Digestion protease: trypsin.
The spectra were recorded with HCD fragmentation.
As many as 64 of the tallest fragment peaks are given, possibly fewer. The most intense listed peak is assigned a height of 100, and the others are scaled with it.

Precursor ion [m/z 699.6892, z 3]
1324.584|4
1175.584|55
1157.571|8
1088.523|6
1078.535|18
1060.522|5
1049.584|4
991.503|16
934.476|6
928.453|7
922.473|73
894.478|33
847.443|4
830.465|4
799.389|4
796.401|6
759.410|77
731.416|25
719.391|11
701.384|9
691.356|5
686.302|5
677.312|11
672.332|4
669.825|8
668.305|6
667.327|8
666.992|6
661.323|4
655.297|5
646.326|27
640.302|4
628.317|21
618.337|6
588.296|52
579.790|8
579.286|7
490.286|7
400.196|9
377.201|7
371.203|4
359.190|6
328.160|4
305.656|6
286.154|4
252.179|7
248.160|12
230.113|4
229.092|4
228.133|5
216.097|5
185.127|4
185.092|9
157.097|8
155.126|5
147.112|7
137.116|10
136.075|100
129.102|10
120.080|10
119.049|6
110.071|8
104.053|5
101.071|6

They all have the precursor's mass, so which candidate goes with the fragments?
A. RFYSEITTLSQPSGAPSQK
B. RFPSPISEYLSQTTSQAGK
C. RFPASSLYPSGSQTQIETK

Answer: C
How many b and y ions does each candidate match? 2 for A, 1 for B and 16 for C.

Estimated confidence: 99%
Matched peaks:
136.08,imm. Y
759.41,b7
922.47,b8
1175.58,y11
588.30,y11^2
894.48,a8
646.33,b6
731.42,a7
628.32,b6-H2O
1078.54,y10
991.50,y9
248.16,y2
719.39,y6
129.10,y1-H2O
120.08,imm. F
185.09,PS internal
701.38,y6-H2O
669.83,y12^2
1157.57,y11-H2O
157.10,PS-CO internal
579.79,y11-NH3^2
147.11,y1
490.29,y4
579.29,y11-H2O^2
377.20,y3
101.07,imm. Q
934.48,y8
359.19,y3-H2O
618.34,y5
1060.52,y10-H2O
216.10,SQ internal
847.44,y7
661.32,y12-NH3^2
230.11,QT internal
371.20,b7-H2O^2